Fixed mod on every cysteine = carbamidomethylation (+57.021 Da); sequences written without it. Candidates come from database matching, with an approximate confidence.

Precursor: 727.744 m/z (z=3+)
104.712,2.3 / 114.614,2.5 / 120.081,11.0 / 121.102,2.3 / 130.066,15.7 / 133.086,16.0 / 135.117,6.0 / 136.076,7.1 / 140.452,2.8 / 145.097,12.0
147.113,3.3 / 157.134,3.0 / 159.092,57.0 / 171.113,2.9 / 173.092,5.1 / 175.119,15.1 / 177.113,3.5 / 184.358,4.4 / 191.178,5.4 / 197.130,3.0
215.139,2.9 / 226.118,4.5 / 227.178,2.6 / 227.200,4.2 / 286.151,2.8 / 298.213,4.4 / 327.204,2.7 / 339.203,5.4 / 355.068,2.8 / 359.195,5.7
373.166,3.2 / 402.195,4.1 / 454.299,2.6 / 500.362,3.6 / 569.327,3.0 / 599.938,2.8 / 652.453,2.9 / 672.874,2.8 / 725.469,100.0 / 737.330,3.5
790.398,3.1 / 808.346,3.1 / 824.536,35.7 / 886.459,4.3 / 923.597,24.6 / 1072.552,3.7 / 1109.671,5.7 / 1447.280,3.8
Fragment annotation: {"145.097": "a2", "159.092": "imm. W", "171.113": "int. AV", "173.092": "b2", "175.119": "y1", "197.130": "int. VP", "226.118": "b3-H2O", "339.203": "int. PQL", "373.166": "int. WW", "402.195": "b5", "500.362": "y4", "725.469": "y6", "824.536": "y7", "886.459": "b10", "923.597": "y8", "1072.552": "b11", "1109.671": "y9"}
Best candidate: TAASAVQSAVWWVVPQLIVR
Certainty: fairly confident
Modifications: none; Backbone bonds with an ion: 9 of 19; Protein match: Uncharacterized protein (Tb11.02.3150, Q385M1); Position in protein: 269-288; Species: Trypanosoma brucei; Residues the ladder does not order: T1-A2, A3-A5, V6-V10, P15-Q16, L17-V19

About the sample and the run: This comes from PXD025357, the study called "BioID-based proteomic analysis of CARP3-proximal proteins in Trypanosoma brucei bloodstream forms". The sample under study is from Trypanosoma brucei. Recorded for this sample: material: cells; time: bloodstream form. Digested with trypsin. The peptides were measured on Q Exactive. The peak lists were processed by MaxQuant, which moves fragments of known charge to their 1+ m/z.